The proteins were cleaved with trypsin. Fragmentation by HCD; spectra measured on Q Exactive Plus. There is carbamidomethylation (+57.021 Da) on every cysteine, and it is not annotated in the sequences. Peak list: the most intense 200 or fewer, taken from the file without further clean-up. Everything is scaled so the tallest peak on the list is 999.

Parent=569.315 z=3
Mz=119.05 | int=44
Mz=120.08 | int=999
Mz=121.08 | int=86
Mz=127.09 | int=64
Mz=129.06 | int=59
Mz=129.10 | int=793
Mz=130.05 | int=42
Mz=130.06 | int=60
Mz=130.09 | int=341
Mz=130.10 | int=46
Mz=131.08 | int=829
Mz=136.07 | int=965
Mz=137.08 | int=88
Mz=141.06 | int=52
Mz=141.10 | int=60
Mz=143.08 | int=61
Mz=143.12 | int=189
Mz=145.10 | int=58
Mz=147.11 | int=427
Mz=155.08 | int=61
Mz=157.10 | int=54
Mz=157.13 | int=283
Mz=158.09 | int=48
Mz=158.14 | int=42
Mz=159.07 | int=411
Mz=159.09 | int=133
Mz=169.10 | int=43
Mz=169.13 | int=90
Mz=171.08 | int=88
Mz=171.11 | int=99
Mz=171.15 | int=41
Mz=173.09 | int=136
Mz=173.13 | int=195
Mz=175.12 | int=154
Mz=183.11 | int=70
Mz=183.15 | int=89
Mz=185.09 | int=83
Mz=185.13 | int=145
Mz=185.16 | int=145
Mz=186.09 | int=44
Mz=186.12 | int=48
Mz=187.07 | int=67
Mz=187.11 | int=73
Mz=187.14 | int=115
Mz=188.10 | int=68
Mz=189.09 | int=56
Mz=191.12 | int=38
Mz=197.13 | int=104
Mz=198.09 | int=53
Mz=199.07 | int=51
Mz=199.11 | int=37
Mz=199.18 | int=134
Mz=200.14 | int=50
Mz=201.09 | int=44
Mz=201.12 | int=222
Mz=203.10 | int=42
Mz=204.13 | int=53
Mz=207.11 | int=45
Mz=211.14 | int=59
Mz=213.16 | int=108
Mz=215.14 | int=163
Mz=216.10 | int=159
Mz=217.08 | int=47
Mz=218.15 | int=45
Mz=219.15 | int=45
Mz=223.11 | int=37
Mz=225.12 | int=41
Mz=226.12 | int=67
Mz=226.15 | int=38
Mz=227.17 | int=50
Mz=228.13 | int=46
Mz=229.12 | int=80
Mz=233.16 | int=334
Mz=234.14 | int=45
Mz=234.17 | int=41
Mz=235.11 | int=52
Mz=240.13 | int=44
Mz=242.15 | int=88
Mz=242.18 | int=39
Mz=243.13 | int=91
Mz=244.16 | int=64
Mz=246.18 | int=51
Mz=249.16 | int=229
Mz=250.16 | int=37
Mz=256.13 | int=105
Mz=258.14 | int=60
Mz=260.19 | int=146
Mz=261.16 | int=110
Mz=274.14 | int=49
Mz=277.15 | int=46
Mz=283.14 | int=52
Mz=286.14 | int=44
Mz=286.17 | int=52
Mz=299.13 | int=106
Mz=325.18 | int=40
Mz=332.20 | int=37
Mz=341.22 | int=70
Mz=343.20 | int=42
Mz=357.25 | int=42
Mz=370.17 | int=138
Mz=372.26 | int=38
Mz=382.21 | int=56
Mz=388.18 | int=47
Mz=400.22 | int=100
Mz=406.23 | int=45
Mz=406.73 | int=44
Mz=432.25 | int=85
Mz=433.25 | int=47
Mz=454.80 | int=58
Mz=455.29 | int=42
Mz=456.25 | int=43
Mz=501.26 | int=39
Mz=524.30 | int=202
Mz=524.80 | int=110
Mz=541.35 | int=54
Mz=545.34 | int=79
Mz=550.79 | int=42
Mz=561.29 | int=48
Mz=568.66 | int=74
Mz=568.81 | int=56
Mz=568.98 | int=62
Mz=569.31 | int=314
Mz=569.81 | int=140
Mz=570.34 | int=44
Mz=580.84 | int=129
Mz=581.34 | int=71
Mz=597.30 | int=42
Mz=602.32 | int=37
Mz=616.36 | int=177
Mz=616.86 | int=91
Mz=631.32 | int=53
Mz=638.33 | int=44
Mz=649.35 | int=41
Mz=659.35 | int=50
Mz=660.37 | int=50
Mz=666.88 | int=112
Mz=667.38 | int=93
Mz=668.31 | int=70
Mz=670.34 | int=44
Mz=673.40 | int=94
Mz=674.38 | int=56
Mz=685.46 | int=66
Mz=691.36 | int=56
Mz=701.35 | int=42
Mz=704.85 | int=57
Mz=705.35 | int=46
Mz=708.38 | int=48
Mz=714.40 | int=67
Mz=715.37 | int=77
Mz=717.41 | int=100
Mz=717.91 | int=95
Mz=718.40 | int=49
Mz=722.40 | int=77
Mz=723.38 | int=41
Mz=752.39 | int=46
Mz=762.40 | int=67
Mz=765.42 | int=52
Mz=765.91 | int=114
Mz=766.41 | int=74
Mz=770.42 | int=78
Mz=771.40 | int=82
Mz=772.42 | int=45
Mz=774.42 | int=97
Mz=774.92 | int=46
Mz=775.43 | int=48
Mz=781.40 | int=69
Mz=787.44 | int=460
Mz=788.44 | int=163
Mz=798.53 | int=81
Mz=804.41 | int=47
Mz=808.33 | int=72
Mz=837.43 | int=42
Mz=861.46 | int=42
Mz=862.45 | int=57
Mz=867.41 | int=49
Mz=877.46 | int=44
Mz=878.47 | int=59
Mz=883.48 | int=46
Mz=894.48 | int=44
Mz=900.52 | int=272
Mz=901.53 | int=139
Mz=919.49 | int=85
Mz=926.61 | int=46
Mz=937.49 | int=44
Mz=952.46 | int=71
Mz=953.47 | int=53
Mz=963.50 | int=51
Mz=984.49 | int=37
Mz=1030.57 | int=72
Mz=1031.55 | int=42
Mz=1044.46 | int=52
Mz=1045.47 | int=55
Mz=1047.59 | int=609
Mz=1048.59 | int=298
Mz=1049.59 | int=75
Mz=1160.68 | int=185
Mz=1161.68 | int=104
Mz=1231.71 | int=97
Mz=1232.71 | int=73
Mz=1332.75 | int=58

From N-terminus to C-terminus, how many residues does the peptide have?
Residue count: 15.

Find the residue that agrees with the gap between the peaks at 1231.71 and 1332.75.
The difference is 101.04, which corresponds to threonine (T), residue mass 101.05.

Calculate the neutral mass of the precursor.
In daltons, 1704.923, from (m/z − 1.00728) × 3.

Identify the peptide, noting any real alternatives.
#1 SANTTAIFINQLREK (99%)

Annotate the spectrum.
{"120.08": "immonium F", "131.08": "a2", "129.10": "y1-H2O", "1047.59": "y8", "787.44": "y6", "147.11": "y1", "159.07": "b2", "130.09": "y1-NH3", "233.16": "internal-IF-CO", "569.31": "p+++", "1048.59": "y8 isotope", "157.13": "internal-AI-CO", "900.52": "y7", "524.30": "y8++", "1160.68": "y9", "616.36": "y10++", "788.44": "y6 isotope", "216.10": "internal-NT", "185.13": "internal-AI", "901.53": "y7 isotope", "173.09": "internal-TA", "580.84": "y9++", "765.91": "y13-NH3++", "666.88": "y11++", "261.16": "internal-IF", "524.80": "y8++ isotope", "256.13": "internal-TTA-H2O", "1161.68": "y9 isotope", "717.41": "y12++", "1231.71": "y10", "774.42": "y13++", "717.91": "y12++ isotope", "673.40": "y5", "667.38": "y11++ isotope", "616.86": "y10++ isotope", "242.15": "internal-QL", "121.08": "immonium F isotope", "432.25": "y3", "919.49": "b9", "185.09": "internal-TT-H2O", "771.40": "b14-H2O++", "545.34": "y4", "770.42": "y6-NH3", "1049.59": "y8 2nd isotope", "766.41": "y13-NH3++ isotope", "1232.71": "y10 isotope", "1030.57": "y8-NH3", "581.34": "y9++ isotope", "188.10": "internal-NT-CO", "155.08": "internal-TA-H2O", "258.14": "y2-H2O", "1332.75": "y11", "145.10": "internal-TA-CO", "198.09": "internal-NT-H2O", "141.06": "b2-H2O", "286.17": "internal-TAI", "765.42": "y13-H2O++", "200.14": "internal-IN-CO", "274.14": "internal-TTA", "158.09": "internal-AN-CO", "775.43": "y13++ 2nd isotope", "388.18": "internal-ANTT", "883.48": "y7-NH3", "774.92": "y13++ isotope", "228.13": "internal-IN", "186.09": "internal-AN", "203.10": "internal-TT", "158.14": "internal-AI-CO isotope", "234.17": "internal-IF-CO isotope", "332.20": "internal-AIF"}

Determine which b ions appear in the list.
b2 and b9.